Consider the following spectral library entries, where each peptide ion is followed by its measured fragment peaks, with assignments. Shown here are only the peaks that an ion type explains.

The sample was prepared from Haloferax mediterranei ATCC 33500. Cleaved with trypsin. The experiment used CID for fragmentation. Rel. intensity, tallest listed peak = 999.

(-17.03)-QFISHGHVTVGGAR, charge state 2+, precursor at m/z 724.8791
86.0948 969 imm. L/I
110.0699 999 imm. H
175.1183 567 y1
300.1919 364 internal VTV
360.1979 418 y4
372.1888 359 b3
459.2677 458 y5
495.7728 539 y10++
539.2713 844 y11++
560.3073 472 y6
790.3588 294 b7
Assignment confidence: secure